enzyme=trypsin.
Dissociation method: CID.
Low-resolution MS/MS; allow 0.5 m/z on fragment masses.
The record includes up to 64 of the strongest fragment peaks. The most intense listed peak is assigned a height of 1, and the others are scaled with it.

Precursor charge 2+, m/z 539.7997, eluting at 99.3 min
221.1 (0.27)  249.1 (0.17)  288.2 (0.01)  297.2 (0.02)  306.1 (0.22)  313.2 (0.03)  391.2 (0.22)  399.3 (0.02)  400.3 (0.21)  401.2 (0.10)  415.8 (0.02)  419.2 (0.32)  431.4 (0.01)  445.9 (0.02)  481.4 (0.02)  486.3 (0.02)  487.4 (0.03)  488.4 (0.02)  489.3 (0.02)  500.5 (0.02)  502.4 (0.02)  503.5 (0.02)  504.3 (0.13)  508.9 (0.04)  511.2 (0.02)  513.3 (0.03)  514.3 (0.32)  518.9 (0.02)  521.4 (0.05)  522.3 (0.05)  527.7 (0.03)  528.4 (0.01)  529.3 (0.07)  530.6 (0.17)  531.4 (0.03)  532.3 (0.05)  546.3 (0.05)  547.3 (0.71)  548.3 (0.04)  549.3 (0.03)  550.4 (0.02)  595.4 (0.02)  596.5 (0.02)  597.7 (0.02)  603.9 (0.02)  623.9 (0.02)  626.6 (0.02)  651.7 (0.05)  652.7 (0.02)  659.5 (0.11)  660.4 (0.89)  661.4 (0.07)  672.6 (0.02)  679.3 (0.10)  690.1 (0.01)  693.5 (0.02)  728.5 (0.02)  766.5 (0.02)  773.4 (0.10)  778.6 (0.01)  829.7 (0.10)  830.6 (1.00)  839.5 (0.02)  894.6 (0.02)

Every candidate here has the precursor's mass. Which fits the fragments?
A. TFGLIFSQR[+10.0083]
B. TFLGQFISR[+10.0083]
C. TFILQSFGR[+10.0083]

A, that is, TFGLIFSQR[+10.0083]. A count of matched b and y ions gives 15 for A, 9 for B and 7 for C.

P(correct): 99%
Assigned peaks: 221.1 a2; 249.1 b2; 306.1 b3; 313.2 y2; 391.2 a4; 400.3 y3; 415.8 y7++; 419.2 b4; 489.3 y8++; 504.3 a5; 514.3 b5-H2O; 529.3 y4-H2O; 530.6 p-H2O++; 532.3 b5; 547.3 y4; 548.3 y4 13C; 660.4 y5; 679.3 b6; 766.5 b7; 773.4 y6; 830.6 y7; 894.6 b8